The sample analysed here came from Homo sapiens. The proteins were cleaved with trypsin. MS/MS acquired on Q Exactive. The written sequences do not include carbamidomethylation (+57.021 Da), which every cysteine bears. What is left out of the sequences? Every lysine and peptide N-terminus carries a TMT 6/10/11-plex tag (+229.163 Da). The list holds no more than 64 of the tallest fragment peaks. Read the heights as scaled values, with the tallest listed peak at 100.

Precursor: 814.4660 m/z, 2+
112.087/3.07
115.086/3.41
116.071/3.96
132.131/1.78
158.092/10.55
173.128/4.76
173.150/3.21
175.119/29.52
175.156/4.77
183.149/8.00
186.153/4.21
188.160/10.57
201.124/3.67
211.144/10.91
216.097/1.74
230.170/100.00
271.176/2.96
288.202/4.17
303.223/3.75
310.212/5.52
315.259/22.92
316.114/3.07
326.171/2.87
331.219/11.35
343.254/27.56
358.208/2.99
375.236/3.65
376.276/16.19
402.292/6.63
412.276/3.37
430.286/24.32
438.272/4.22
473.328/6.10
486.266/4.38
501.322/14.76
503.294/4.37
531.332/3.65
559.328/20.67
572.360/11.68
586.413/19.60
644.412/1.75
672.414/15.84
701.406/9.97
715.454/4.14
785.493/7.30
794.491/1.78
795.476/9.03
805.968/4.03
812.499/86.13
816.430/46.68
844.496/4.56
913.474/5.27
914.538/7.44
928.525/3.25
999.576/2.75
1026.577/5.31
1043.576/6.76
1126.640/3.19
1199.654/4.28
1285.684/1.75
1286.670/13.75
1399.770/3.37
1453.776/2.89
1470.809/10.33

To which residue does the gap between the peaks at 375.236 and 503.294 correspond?
The gap comes to 128.058. The residue that fits is glutamine (Q), residue mass 128.059.

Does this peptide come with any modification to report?
No, nothing to report.

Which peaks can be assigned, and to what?
y1 +R: 175.119
y2 +L: 288.202
y3 +S: 375.236
y4 +Q: 503.294
y6 +LV: 715.454
y7 +P: 812.499
y12: 1285.684
b1 +L: 343.254
b2 +S: 430.286
b3 +A: 501.322
b4 +A: 572.360
b5 +E: 701.406
b6 +D: 816.430
b7 +P: 913.474
b8 +L: 1026.577
y1-NH3: 158.092
y2-NH3: 271.176
y3-NH3: 358.208
y4-NH3: 486.266
y7-H2O: 794.491
y7-NH3: 795.476
b2-H2O: 412.276
a1: 315.259
a2: 402.292
a3: 473.328
int SL-CO: 173.128
int PL-CO: 183.149
int SL: 201.124
int PL: 211.144
int QS: 216.097
int PLV: 310.212
int AED: 316.114
int DPL: 326.171
int PLVQ: 438.272
immonium R-NH3: 112.087
tag ion: 230.170

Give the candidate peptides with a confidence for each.
#1 LSAAEDPLVQSLR, near certain, 99%

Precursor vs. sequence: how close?
A theoretical m/z of 814.4645 puts the error at +1.9 ppm.

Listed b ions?
b1, b2, b3, b4, b5, b6, b7 and b8.